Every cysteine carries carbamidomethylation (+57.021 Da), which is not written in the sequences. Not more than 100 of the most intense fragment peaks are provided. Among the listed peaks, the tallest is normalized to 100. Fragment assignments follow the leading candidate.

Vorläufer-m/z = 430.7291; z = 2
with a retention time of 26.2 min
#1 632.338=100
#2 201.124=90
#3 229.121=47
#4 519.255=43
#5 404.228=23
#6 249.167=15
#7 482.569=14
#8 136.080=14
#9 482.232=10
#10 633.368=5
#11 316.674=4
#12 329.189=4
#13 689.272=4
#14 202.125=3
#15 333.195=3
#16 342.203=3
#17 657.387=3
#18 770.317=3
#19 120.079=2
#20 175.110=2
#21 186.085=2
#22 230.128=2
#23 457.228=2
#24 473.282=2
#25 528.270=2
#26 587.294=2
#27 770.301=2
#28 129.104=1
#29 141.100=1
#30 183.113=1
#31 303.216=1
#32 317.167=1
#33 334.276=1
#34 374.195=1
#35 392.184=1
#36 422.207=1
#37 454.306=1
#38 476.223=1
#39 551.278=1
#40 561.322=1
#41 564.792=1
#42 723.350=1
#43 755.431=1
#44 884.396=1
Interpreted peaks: y3 333.195, y4 404.228, y5 519.255, y6 632.338, y6++ 316.674, b2 229.121, b3 342.203, b4 457.228, b5 528.270, a2 201.124, prec-NH3++ 422.207, a2 isotope 202.125, b2 isotope 230.128
Possible sequences:
* DILDASAR - fairly high
PTMs: none
Chemical formula: C35H61N11O14
Calculated monoisotopic mass: 859.4399 Da
Share of listed intensity explained: 75%
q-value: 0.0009
Measured neutral mass: 859.444 Da

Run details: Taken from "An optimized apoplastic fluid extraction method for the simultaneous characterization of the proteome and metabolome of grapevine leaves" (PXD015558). This sample is of Vitis vinifera origin. Sample details: material: leaf apoplastic fluid; extract: apoplastic proteins, methanol/ammonium acetate precipitated, in-gel trypsin digest. The proteins had been digested by trypsin. Data were collected on TripleTOF 6600.